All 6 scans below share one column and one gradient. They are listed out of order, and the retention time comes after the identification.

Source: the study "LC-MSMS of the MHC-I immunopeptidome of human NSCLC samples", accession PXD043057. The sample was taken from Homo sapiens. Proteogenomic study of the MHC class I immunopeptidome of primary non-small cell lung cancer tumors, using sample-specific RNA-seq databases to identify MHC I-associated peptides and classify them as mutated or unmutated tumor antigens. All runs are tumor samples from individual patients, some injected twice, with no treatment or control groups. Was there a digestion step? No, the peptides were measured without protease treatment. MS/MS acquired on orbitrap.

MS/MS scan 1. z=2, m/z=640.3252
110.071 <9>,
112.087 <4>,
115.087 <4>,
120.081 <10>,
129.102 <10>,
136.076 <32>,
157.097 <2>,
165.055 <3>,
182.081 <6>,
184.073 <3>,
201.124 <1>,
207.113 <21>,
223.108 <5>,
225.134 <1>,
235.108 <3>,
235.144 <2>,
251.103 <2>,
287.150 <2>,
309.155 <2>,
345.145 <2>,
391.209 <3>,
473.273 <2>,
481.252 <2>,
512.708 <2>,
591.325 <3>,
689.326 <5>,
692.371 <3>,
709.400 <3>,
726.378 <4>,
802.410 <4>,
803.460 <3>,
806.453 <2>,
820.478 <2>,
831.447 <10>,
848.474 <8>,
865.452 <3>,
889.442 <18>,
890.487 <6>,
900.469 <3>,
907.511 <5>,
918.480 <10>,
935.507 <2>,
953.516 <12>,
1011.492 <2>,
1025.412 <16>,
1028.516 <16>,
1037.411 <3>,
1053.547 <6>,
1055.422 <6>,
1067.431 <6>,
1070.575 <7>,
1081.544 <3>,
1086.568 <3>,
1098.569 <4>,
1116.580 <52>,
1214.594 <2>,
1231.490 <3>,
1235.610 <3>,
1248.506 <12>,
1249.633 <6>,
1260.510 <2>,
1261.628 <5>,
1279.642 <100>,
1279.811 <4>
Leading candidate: SFRSITRSYY (confident, 99%)
Matched peaks:
110.071 <9> ?,
112.087 <4> Imm-R-NH3,
115.087 <4> ?,
120.081 <10> Imm-F,
129.102 <10> ?,
136.076 <32> Imm-Y,
157.097 <2> ?,
165.055 <3> ?,
182.081 <6> y1,
184.073 <3> ?,
201.124 <1> ?,
207.113 <21> a2,
223.108 <5> ?,
225.134 <1> ?,
235.108 <3> b2,
235.144 <2> ?,
251.103 <2> ?,
287.150 <2> ?,
309.155 <2> ?,
345.145 <2> y2,
391.209 <3> b3,
473.273 <2> ?,
481.252 <2> ?,
512.708 <2> ?,
591.325 <3> b5,
689.326 <5> y5,
692.371 <3> b6,
709.400 <3> ?,
726.378 <4> ?,
802.410 <4> y6,
803.460 <3> ?,
806.453 <2> ?,
820.478 <2> a7,
831.447 <10> b7-NH3,
848.474 <8> b7,
865.452 <3> ?,
889.442 <18> y7,
890.487 <6> ?,
900.469 <3> ?,
907.511 <5> a8,
918.480 <10> b8-NH3,
935.507 <2> b8,
953.516 <12> ?,
1011.492 <2> ?,
1025.412 <16> ?,
1028.516 <16> y8-NH3,
1037.411 <3> ?,
1053.547 <6> ?,
1055.422 <6> ?,
1067.431 <6> ?,
1070.575 <7> a9,
1081.544 <3> b9-NH3,
1086.568 <3> ?,
1098.569 <4> b9,
1116.580 <52> ?,
1214.594 <2> ?,
1231.490 <3> ?,
1235.610 <3> ?,
1248.506 <12> ?,
1249.633 <6> ?,
1260.510 <2> ?,
1261.628 <5> ?,
1279.642 <100> precursor,
1279.811 <4> ?
RT: 40.6 min

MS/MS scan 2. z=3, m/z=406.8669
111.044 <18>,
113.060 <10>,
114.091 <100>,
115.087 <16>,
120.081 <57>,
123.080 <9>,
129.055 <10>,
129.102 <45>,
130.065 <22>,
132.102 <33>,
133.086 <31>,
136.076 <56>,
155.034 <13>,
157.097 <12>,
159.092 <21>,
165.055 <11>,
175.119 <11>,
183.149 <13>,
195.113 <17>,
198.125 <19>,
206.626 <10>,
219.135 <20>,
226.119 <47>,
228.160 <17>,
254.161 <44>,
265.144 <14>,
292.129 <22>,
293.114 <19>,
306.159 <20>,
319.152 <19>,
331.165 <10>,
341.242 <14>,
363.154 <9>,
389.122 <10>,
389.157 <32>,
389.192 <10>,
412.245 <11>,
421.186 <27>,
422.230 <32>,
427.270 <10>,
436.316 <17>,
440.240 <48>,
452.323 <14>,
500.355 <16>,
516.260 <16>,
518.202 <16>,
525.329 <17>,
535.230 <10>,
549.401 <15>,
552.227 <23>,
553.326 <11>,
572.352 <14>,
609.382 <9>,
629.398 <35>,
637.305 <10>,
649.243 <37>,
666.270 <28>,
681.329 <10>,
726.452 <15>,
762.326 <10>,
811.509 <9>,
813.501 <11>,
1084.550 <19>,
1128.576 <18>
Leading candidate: RPWLNMDRM (confident, 99%)
Matched peaks:
111.044 <18> ?,
113.060 <10> ?,
114.091 <100> ?,
115.087 <16> ?,
120.081 <57> ?,
123.080 <9> ?,
129.055 <10> ?,
129.102 <45> ?,
130.065 <22> ?,
132.102 <33> ?,
133.086 <31> ?,
136.076 <56> ?,
155.034 <13> ?,
157.097 <12> ?,
159.092 <21> Imm-W,
165.055 <11> ?,
175.119 <11> ?,
183.149 <13> ?,
195.113 <17> ?,
198.125 <19> ?,
206.626 <10> ?,
219.135 <20> ?,
226.119 <47> ?,
228.160 <17> ?,
254.161 <44> b2,
265.144 <14> ?,
292.129 <22> ?,
293.114 <19> ?,
306.159 <20> y2,
319.152 <19> ?,
331.165 <10> ?,
341.242 <14> ?,
363.154 <9> ?,
389.122 <10> ?,
389.157 <32> ?,
389.192 <10> ?,
412.245 <11> a3,
421.186 <27> y3,
422.230 <32> b3-H2O,
427.270 <10> ?,
436.316 <17> ?,
440.240 <48> b3,
452.323 <14> ?,
500.355 <16> ?,
516.260 <16> ?,
518.202 <16> ?,
525.329 <17> a4,
535.230 <10> ?,
549.401 <15> ?,
552.227 <23> y4,
553.326 <11> b4,
572.352 <14> ?,
609.382 <9> ?,
629.398 <35> ?,
637.305 <10> ?,
649.243 <37> y5-NH3,
666.270 <28> y5,
681.329 <10> ?,
726.452 <15> ?,
762.326 <10> y6-NH3,
811.509 <9> ?,
813.501 <11> ?,
1084.550 <19> ?,
1128.576 <18> ?
RT: 54.1 min

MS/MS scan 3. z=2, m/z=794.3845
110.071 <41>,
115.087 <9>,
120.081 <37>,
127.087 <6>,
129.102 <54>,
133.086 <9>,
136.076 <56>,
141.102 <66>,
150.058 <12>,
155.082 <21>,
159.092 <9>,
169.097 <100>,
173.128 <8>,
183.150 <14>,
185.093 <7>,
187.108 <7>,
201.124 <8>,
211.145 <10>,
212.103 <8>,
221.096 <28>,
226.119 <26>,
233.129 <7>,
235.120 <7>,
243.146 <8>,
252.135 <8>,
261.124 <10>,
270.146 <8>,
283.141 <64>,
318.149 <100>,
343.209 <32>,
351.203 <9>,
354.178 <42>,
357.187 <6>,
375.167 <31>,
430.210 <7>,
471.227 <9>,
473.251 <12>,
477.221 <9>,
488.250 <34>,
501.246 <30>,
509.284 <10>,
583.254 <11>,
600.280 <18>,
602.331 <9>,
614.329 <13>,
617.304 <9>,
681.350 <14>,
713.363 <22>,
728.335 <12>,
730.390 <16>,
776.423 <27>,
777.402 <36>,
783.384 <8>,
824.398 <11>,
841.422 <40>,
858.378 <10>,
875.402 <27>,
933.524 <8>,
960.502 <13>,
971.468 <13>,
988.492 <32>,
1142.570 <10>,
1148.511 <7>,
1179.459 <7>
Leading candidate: IPYNPQQFPGQPAM (confident, 99%)
Matched peaks:
110.071 <41> ?,
115.087 <9> ?,
120.081 <37> Imm-F,
127.087 <6> ?,
129.102 <54> ?,
133.086 <9> ?,
136.076 <56> Imm-Y,
141.102 <66> ?,
150.058 <12> y1,
155.082 <21> ?,
159.092 <9> ?,
169.097 <100> ?,
173.128 <8> ?,
183.150 <14> a2,
185.093 <7> ?,
187.108 <7> ?,
201.124 <8> ?,
211.145 <10> b2,
212.103 <8> ?,
221.096 <28> y2,
226.119 <26> ?,
233.129 <7> ?,
235.120 <7> ?,
243.146 <8> ?,
252.135 <8> ?,
261.124 <10> ?,
270.146 <8> ?,
283.141 <64> internal PGQ,
318.149 <100> y3,
343.209 <32> ?,
351.203 <9> ?,
354.178 <42> internal PQQ,
357.187 <6> ?,
375.167 <31> internal PYN,
430.210 <7> internal QFPG,
471.227 <9> b4-NH3,
473.251 <12> ?,
477.221 <9> ?,
488.250 <34> b4,
501.246 <30> internal PQQF,
509.284 <10> ?,
583.254 <11> y6-NH3,
600.280 <18> y6,
602.331 <9> ?,
614.329 <13> ?,
617.304 <9> ?,
681.350 <14> ?,
713.363 <22> b6,
728.335 <12> internal PYNPQQ,
730.390 <16> ?,
776.423 <27> ?,
777.402 <36> ?,
783.384 <8> ?,
824.398 <11> b7-NH3,
841.422 <40> b7,
858.378 <10> y8-NH3,
875.402 <27> y8,
933.524 <8> ?,
960.502 <13> ?,
971.468 <13> b8-NH3,
988.492 <32> b8,
1142.570 <10> b10,
1148.511 <7> ?,
1179.459 <7> ?
RT: 52.4 min

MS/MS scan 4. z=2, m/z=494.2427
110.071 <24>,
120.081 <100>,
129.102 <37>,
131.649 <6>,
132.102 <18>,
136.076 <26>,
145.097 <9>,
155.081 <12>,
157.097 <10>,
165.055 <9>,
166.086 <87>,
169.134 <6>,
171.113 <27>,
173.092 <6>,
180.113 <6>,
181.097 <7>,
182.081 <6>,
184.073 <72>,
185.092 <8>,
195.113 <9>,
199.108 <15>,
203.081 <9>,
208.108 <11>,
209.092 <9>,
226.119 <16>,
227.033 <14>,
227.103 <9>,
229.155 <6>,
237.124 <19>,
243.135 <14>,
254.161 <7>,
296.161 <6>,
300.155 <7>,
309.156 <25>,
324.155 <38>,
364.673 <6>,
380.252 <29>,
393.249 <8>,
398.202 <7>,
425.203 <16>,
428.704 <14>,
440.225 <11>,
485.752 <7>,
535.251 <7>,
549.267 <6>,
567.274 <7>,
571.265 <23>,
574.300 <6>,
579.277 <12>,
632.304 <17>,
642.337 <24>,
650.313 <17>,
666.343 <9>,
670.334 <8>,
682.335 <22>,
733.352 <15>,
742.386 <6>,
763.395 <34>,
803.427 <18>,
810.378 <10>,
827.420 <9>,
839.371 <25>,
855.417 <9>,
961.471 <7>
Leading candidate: TPPEPGATAF (confident, 99%)
Matched peaks:
110.071 <24> ?,
120.081 <100> Imm-F,
129.102 <37> ?,
131.649 <6> ?,
132.102 <18> ?,
136.076 <26> ?,
145.097 <9> ?,
155.081 <12> ?,
157.097 <10> ?,
165.055 <9> ?,
166.086 <87> y1,
169.134 <6> ?,
171.113 <27> a2,
173.092 <6> ?,
180.113 <6> ?,
181.097 <7> b2-H2O,
182.081 <6> ?,
184.073 <72> ?,
185.092 <8> ?,
195.113 <9> ?,
199.108 <15> b2,
203.081 <9> ?,
208.108 <11> ?,
209.092 <9> ?,
226.119 <16> internal PGA,
227.033 <14> ?,
227.103 <9> ?,
229.155 <6> ?,
237.124 <19> y2,
243.135 <14> ?,
254.161 <7> ?,
296.161 <6> b3,
300.155 <7> ?,
309.156 <25> ?,
324.155 <38> internal PPE,
364.673 <6> ?,
380.252 <29> ?,
393.249 <8> ?,
398.202 <7> internal PGATA,
425.203 <16> b4,
428.704 <14> ?,
440.225 <11> ?,
485.752 <7> ?,
535.251 <7> ?,
549.267 <6> internal PPEPGA,
567.274 <7> ?,
571.265 <23> ?,
574.300 <6> ?,
579.277 <12> b6,
632.304 <17> b7-H2O,
642.337 <24> ?,
650.313 <17> b7,
666.343 <9> ?,
670.334 <8> ?,
682.335 <22> ?,
733.352 <15> b8-H2O,
742.386 <6> ?,
763.395 <34> ?,
803.427 <18> ?,
810.378 <10> ?,
827.420 <9> ?,
839.371 <25> ?,
855.417 <9> ?,
961.471 <7> ?
Likely interfering peptide: RPGEMVGQL/2 at m/z 493.76, with 132.10 is y1; 254.16 is b2; 440.23 is b4; 571.27 is b5; 670.33 is b6; 855.42 is b8
RT: 40.5 min

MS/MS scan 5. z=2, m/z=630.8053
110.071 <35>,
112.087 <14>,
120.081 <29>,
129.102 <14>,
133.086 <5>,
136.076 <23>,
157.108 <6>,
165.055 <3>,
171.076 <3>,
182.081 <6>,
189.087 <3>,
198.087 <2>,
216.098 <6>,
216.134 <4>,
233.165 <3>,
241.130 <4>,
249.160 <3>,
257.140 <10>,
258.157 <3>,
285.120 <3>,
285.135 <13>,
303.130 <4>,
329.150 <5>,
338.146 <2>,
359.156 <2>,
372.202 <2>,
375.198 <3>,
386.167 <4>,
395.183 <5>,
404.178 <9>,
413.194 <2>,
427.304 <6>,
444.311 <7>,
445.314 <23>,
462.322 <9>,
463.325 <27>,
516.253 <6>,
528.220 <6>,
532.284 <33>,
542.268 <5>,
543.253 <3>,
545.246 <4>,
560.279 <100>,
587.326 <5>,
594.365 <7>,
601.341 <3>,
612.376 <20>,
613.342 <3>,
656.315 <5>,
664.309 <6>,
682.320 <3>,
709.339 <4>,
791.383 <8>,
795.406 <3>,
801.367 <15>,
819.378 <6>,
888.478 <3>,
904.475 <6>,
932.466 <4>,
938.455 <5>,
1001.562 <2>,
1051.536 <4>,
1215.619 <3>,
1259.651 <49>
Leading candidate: HFQDKYLFY (confident, 99%)
Matched peaks:
110.071 <35> Imm-H,
112.087 <14> ?,
120.081 <29> Imm-F,
129.102 <14> ?,
133.086 <5> ?,
136.076 <23> Imm-Y,
157.108 <6> ?,
165.055 <3> ?,
171.076 <3> ?,
182.081 <6> y1,
189.087 <3> ?,
198.087 <2> ?,
216.098 <6> ?,
216.134 <4> ?,
233.165 <3> ?,
241.130 <4> ?,
249.160 <3> ?,
257.140 <10> a2,
258.157 <3> ?,
285.120 <3> ?,
285.135 <13> b2,
303.130 <4> ?,
329.150 <5> y2,
338.146 <2> ?,
359.156 <2> ?,
372.202 <2> ?,
375.198 <3> ?,
386.167 <4> ?,
395.183 <5> b3-H2O,
404.178 <9> ?,
413.194 <2> b3,
427.304 <6> ?,
444.311 <7> ?,
445.314 <23> ?,
462.322 <9> ?,
463.325 <27> ?,
516.253 <6> ?,
528.220 <6> b4,
532.284 <33> ?,
542.268 <5> ?,
543.253 <3> ?,
545.246 <4> ?,
560.279 <100> ?,
587.326 <5> ?,
594.365 <7> ?,
601.341 <3> ?,
612.376 <20> ?,
613.342 <3> ?,
656.315 <5> b5,
664.309 <6> ?,
682.320 <3> ?,
709.339 <4> ?,
791.383 <8> a6,
795.406 <3> ?,
801.367 <15> b6-H2O,
819.378 <6> b6,
888.478 <3> ?,
904.475 <6> ?,
932.466 <4> b7,
938.455 <5> ?,
1001.562 <2> ?,
1051.536 <4> ?,
1215.619 <3> ?,
1259.651 <49> ?
RT: 57.3 min

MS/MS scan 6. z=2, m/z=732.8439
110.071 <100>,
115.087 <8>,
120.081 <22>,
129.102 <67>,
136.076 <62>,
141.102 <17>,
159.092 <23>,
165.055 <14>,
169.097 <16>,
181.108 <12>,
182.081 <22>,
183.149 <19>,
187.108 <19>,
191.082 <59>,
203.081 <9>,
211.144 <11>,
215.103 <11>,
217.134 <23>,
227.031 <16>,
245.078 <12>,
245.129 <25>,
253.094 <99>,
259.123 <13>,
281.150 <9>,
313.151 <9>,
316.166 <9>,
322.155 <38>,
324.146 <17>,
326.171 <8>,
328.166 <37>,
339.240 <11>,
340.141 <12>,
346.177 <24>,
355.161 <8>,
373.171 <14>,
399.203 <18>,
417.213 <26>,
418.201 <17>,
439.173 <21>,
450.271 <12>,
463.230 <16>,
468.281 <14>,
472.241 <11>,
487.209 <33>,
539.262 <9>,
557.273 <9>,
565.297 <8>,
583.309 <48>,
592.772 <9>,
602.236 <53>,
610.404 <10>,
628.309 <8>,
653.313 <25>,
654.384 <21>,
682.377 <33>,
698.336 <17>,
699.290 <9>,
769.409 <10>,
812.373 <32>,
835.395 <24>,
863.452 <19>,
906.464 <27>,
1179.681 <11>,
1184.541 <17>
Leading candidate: YWHDPIKEDVY (confident, 99%)
Matched peaks:
110.071 <100> Imm-H,
115.087 <8> ?,
120.081 <22> ?,
129.102 <67> ?,
136.076 <62> Imm-Y,
141.102 <17> ?,
159.092 <23> Imm-W,
165.055 <14> ?,
169.097 <16> ?,
181.108 <12> ?,
182.081 <22> y1,
183.149 <19> ?,
187.108 <19> ?,
191.082 <59> ?,
203.081 <9> ?,
211.144 <11> ?,
215.103 <11> ?,
217.134 <23> ?,
227.031 <16> ?,
245.078 <12> ?,
245.129 <25> ?,
253.094 <99> ?,
259.123 <13> ?,
281.150 <9> y2,
313.151 <9> ?,
316.166 <9> ?,
322.155 <38> a2,
324.146 <17> ?,
326.171 <8> internal DPI,
328.166 <37> ?,
339.240 <11> internal PIK,
340.141 <12> ?,
346.177 <24> ?,
355.161 <8> internal KED-H2O,
373.171 <14> internal KED,
399.203 <18> ?,
417.213 <26> ?,
418.201 <17> ?,
439.173 <21> internal WHD,
450.271 <12> ?,
463.230 <16> internal HDPI,
468.281 <14> internal PIKE,
472.241 <11> internal KEDV,
487.209 <33> b3,
539.262 <9> ?,
557.273 <9> ?,
565.297 <8> ?,
583.309 <48> internal PIKED,
592.772 <9> b9^2+,
602.236 <53> b4,
610.404 <10> ?,
628.309 <8> ?,
653.313 <25> y5,
654.384 <21> ?,
682.377 <33> internal PIKEDV,
698.336 <17> ?,
699.290 <9> b5,
769.409 <10> ?,
812.373 <32> b6,
835.395 <24> ?,
863.452 <19> y7,
906.464 <27> ?,
1179.681 <11> ?,
1184.541 <17> b9
RT: 48.5 min